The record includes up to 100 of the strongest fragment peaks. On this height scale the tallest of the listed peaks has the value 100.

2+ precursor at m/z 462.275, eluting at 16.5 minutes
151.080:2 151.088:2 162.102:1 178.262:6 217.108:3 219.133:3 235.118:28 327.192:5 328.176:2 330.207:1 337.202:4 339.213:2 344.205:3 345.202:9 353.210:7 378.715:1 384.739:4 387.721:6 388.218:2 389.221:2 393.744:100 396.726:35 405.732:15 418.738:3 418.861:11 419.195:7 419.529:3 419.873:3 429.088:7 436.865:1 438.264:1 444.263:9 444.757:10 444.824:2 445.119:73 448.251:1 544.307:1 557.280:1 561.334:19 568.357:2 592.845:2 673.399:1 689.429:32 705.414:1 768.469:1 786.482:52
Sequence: HPKRSVSL, 99%
Intensity explained: 63%; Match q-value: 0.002; Protein match: BCL2/adenovirus E1B 19 kDa protein-interacting protein 3-like (BNIP3L, O60238); Order not fixed by the main ion series: R4-V6
Fragment matches:
y7++: 393.744
y7: 786.482
b7++: 396.726
y6: 689.429
b2: 235.118
y5: 561.334
b3-H2O: 345.202
b6++: 353.210
b7-H2O++: 387.721
y7-H2O++: 384.739
b2-H2O: 217.108
b6-H2O++: 344.205
y2: 219.133
int. PKRSV: 568.357
y7-H2O: 768.469
y5-NH3: 544.307
b6: 705.414

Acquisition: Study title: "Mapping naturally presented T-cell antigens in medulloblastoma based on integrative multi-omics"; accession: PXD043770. This sample is of Homo sapiens origin. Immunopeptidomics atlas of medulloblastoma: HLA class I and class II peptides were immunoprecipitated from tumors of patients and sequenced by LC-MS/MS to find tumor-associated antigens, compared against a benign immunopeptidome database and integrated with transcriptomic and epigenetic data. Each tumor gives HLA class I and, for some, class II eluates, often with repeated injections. Sample conditions: material: brain tumor tissue; clinical group: medulloblastoma; extract: HLA class I immunoprecipitation (W6/32). No enzymatic digestion preceded the measurement of these peptides. Instrument and fragmentation method: Orbitrap Fusion Lumos, CID.